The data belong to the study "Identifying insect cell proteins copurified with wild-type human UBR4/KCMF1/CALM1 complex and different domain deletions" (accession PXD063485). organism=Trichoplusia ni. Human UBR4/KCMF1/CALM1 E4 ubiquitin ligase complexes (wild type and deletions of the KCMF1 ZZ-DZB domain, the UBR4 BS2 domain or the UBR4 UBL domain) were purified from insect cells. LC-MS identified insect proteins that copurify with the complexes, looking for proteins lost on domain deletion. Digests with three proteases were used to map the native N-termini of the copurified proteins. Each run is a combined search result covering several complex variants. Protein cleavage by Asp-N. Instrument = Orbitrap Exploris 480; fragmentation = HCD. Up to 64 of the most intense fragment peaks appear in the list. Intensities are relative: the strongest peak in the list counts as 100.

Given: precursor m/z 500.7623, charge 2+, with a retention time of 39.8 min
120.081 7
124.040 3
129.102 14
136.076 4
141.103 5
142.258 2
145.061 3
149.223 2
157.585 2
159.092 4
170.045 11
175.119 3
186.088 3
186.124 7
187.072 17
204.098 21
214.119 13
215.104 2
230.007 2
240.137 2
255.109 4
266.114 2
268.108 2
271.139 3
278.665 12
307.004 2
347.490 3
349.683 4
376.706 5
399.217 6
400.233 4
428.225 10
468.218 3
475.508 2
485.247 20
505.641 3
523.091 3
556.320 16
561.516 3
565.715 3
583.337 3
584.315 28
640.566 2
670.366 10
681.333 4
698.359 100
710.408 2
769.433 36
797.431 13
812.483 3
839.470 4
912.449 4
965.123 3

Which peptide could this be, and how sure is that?
DRGVGVNVNA [high]

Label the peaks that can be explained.
y2: 204.098
b4: 428.225
b5: 485.247
b6: 584.315
b7: 698.359
b7^2: 349.683
b8: 797.431
b8^2: 399.217
y2-18: 186.088
y2-17: 187.072
b2-17: 255.109
b5-17: 468.218
b7-17: 681.333
a4: 400.233
a6: 556.320
a7: 670.366
a8: 769.433
internal VN-28: 186.124
internal VN: 214.119
internal GVN: 271.139